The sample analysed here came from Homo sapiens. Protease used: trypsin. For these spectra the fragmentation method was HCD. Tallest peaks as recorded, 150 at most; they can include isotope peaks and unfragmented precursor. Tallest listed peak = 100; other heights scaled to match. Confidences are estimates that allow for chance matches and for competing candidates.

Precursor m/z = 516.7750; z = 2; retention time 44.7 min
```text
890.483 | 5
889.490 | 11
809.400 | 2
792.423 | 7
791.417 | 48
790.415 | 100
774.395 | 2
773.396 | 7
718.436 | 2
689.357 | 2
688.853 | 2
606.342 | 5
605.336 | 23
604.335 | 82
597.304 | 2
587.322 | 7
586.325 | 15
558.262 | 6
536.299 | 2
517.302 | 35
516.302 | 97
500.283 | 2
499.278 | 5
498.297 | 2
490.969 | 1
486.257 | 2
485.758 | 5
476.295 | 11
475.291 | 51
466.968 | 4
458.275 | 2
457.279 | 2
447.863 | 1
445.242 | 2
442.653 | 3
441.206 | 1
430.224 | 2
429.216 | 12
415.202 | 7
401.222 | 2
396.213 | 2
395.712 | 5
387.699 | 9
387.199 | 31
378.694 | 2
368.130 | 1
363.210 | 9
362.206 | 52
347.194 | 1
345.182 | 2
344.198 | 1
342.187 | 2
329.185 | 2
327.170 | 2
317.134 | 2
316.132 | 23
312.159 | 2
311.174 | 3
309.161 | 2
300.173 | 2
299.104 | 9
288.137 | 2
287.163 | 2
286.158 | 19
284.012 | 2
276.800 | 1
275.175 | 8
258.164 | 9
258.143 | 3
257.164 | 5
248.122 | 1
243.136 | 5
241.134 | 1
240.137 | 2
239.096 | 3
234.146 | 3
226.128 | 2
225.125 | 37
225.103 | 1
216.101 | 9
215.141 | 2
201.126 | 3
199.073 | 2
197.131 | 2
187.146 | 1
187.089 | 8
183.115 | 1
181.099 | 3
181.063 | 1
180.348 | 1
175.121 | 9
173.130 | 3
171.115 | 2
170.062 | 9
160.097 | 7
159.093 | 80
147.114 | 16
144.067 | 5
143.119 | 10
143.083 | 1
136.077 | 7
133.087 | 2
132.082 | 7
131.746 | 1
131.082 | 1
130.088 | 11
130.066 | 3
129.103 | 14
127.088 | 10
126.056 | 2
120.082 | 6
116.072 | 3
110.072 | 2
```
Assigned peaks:
790.42 → y6
604.34 → y5
159.09 → imm W
362.21 → y3
475.29 → y4
791.42 → y6 13C
225.13 → b2-H2O
387.20 → y6-NH3^2
605.34 → y5 13C
316.13 → int. WE
286.16 → int. VW
147.11 → y1
586.33 → y5-H2O
129.10 → y1-H2O
429.22 → b3
130.09 → y1-NH3
476.30 → y4 13C
889.49 → y7
258.16 → int. VW-CO
363.21 → y3 13C
216.10 → int. SQ
387.70 → y6-NH3^2 13C
275.18 → y2
415.20 → int. VWE
773.40 → y6-NH3
160.10 → imm W 13C
792.42 → y6 13C2
558.26 → b4
144.07 → b1
395.71 → y6^2
257.16 → y2-H2O
606.34 → y5 13C2
243.14 → b2
116.07 → a1
173.13 → int. IS-CO
311.17 → int. ISQ-H2O
201.13 → int. IS
317.13 → int. WE 13C
287.16 → int. VW 13C
396.21 → y6^2 13C
457.28 → y4-H2O
226.13 → b2-H2O 13C
288.14 → int. WE-CO
345.18 → y3-NH3
215.14 → a2
445.24 → y7^2
401.22 → a3
774.40 → y6-NH3 13C
329.19 → int. ISQ
183.12 → int. IS-H2O
344.20 → y3-H2O
Candidates: {"[Acetyl]-TVWEISQK": "99%"}
Elemental formula: C47H73N11O15
Theoretical neutral mass: 1031.5288 Da
Cleavages seen: 7 of 7
From protein: Ribonucleoside-diphosphate reductase large subunit (RRM1, P23921)
Order taken from the database: none